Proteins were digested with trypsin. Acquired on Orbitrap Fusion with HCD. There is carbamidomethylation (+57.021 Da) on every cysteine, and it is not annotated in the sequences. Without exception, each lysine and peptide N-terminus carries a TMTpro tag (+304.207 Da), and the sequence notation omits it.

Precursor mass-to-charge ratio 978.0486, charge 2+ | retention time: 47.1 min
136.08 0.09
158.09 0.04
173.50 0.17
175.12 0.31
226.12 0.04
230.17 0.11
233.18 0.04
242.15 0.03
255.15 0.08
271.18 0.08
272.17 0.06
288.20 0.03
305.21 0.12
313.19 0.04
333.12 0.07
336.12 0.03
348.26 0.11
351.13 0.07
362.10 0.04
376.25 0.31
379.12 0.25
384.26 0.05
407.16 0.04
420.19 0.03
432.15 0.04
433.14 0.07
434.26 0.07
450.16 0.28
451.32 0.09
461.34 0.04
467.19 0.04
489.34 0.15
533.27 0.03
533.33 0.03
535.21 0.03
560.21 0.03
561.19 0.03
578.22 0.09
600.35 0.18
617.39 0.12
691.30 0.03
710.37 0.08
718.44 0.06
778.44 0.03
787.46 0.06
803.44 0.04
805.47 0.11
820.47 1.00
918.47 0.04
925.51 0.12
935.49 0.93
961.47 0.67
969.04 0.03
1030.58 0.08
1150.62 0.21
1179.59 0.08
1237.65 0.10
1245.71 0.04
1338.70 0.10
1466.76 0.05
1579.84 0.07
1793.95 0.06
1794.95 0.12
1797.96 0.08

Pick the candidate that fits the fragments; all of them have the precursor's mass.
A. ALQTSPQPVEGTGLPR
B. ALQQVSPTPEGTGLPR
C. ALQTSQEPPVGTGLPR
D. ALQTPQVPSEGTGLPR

Answer: A
Matches (b and y ions) = 15 for A, 9 for B, 13 for C and 11 for D.

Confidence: 0.99
Annotated peaks: 158.09 [y1-NH3]; 175.12 [y1]; 255.15 [y2-NH3]; 272.17 [y2]; 305.21 [whole tag]; 348.26 [a1]; 376.25 [b1]; 461.34 [a2]; 489.34 [b2]; 600.35 [y6]; 617.39 [b3]; 718.44 [b4]; 787.46 [b5-H2O]; 805.47 [b5]; 925.51 [y9]; 969.04 [parent-H2O++]; 1030.58 [b7]; 1150.62 [y11]; 1237.65 [y12]; 1338.70 [y13]; 1466.76 [y14]; 1579.84 [y15]